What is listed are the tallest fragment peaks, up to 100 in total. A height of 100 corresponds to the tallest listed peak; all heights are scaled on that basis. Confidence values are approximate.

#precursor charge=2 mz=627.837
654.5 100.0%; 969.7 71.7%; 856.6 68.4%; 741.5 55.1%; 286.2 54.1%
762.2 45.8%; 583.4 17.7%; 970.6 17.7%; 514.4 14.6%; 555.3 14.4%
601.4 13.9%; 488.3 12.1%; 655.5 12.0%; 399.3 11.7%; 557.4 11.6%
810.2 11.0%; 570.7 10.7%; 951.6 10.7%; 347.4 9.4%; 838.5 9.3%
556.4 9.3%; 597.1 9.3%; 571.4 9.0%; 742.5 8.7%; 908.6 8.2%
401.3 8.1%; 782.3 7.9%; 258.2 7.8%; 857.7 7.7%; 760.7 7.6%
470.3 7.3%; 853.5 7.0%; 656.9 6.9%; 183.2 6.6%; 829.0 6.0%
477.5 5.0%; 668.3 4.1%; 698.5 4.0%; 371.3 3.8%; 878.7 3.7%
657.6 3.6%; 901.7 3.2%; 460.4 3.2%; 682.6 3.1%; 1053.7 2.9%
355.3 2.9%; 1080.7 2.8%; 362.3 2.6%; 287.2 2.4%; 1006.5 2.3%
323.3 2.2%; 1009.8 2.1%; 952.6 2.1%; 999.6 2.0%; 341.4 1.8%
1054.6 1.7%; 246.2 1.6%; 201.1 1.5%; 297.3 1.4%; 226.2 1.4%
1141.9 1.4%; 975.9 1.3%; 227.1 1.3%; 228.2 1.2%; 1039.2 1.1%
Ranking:
* LD[Carbamidomethyl]IDSPPITAR | 70%
* [Carbamidomethyl]-LDIDSPPITAR | 20%
The peaks do not settle the modification site.
Taxon: Homo sapiens; Neutral mass: 1253.659 Da
Labelled peaks, taking the likeliest candidate:
246.2 y2+
258.2 a2+
286.2 b2+
347.4 y3+
399.3 b3+
460.4 y4+
514.4 b4+
557.4 y5+
583.4 b5-H2O+
601.4 b5+
654.5 y6+
655.5 y6+ iso1
698.5 b6+
741.5 y7+
742.5 y7+ iso1
838.5 y8-H2O+
856.6 y8+
857.7 y8+ iso1
908.6 b8+
951.6 y9-H2O+
969.7 y9+
970.6 y9+ iso1
1009.8 b9+
1080.7 b10+

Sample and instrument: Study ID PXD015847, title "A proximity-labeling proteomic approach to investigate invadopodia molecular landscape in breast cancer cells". Biological source: Homo sapiens. Recorded for this sample: strain: MDA-MB-231; material: cells; extract: avidin pulldown of biotinylated proteins. Enzyme used for proteolysis: trypsin. Instrument | LTQ Orbitrap Velos. Expect fragment mass errors of up to 0.5 m/z.